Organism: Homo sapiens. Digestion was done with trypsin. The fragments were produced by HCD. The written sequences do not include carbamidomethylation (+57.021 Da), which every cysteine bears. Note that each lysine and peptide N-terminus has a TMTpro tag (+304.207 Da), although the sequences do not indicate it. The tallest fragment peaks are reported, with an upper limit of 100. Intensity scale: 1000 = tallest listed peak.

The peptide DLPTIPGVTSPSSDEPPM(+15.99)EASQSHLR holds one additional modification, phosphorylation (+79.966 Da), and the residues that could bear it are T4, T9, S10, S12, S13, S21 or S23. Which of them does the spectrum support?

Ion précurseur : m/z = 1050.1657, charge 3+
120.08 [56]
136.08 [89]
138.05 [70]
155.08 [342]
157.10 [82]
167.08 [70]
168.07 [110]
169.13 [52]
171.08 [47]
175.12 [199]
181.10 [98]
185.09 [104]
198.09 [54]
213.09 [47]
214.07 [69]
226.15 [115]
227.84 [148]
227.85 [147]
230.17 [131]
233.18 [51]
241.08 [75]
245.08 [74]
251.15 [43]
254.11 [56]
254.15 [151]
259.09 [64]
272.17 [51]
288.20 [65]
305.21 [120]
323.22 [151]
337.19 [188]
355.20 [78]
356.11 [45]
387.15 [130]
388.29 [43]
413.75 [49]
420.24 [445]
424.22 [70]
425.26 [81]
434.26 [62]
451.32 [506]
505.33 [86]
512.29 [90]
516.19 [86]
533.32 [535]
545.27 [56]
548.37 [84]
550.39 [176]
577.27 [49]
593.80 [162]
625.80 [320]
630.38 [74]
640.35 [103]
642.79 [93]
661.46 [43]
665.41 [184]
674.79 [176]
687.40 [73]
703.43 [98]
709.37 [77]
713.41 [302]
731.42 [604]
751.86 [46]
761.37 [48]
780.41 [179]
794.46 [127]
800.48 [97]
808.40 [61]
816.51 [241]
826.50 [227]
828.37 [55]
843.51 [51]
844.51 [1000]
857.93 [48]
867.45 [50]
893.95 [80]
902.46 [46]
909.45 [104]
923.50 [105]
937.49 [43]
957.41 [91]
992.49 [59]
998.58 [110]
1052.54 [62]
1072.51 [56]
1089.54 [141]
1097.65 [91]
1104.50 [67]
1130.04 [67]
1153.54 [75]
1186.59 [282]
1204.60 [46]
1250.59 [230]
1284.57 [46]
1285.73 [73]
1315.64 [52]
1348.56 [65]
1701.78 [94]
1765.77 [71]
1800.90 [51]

What is seen for y4 at 512.29 and y5 at 640.35 fits S21 and does not fit S23. On the basis of y11^2 at 674.79, y11 at 1348.56 and b15 at 1800.90, the site that fits is S21, not S13. What is seen for y11^2 at 674.79, y11 at 1348.56 and b15 at 1800.90 fits S21 and does not fit S12. So it is S21: DLPTIPGVTSPSSDEPPM(+15.99)EAS(+79.97)QSHLR.

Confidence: 98%
Peak labels: b5 (844.51), b4 (731.42), b2 (533.32), b1 (420.24), internal PG (155.08), y11-98^2 (625.80), b4-18 (713.41), a5 (816.51), y11-98 (1250.59), b5-18 (826.50), y1 (175.12), y7-98 (780.41), y11^2 (674.79), internal PGV (254.15), internal PSSD (387.15), cleaved tag (305.21), b7 (998.58), y8-98 (909.45), internal SP (185.09), y5 (640.35), a4 (703.43), y11-64^2 (642.79), b8 (1097.65), y4 (512.29), internal PSSDE (516.19), a2 (505.33), internal GV (157.10), y3 (425.26), internal PGVT (355.20), y6-98 (709.37), y10-98 (1153.54), b3 (630.38), internal DE (245.08), b10 (1285.73), y16-98 (1765.77), internal SP-18 (167.08), y11 (1348.56), y2 (288.20), b15 (1800.90), y10-98^2 (577.27), y11-64 (1284.57), internal HL (251.15)